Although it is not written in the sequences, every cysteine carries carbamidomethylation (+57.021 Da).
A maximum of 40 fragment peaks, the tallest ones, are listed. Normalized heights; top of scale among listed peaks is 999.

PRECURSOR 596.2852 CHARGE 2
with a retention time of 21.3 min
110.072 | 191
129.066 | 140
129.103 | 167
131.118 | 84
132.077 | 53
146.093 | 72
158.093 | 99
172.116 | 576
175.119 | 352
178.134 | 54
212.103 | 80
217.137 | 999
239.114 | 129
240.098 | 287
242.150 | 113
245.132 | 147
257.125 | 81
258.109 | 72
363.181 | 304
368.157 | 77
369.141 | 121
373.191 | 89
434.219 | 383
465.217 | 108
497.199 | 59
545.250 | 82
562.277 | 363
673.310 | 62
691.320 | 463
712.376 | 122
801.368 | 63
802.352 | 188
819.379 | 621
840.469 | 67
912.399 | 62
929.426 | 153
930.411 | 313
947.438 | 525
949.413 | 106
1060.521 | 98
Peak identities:
y1: 175.119
y3: 363.181
y4: 434.219
y5: 562.277
y6: 691.320
y7: 819.379
y8: 947.438
y9: 1060.521
b2: 245.132
b3: 373.191
y1-NH3: 158.093
y5-NH3: 545.250
y6-H2O: 673.310
y7-H2O: 801.368
y7-NH3: 802.352
y8-H2O: 929.426
y8-NH3: 930.411
y8-H2O²⁺: 465.217
a2: 217.137
internal AG: 129.066
internal QE-H2O: 240.098
internal LQ: 242.150
internal QQ: 257.125
internal QE: 258.109
Ranking:
1. MLQQEQAGMR, 0.99
Formula: C47H82N16O16S2
Share of listed intensity explained: 75%
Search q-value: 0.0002
Protein: Ciliary rootlet coiled-coil protein 2 (Crocc2, F6XLV1)
Taxon: Mus musculus
Observed mass: 1190.556 Da

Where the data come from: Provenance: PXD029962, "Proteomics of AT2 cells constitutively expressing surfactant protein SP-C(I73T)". This sample is of Mus musculus origin. Sample conditions: strain: C57BL/6J; material: isolated lung alveolar type 2 cells; genotype: Sftpc I73T knock-in (I73T/CreERT). Peptides were generated by digestion with trypsin. Spectra were recorded on Q Exactive HF using HCD fragmentation.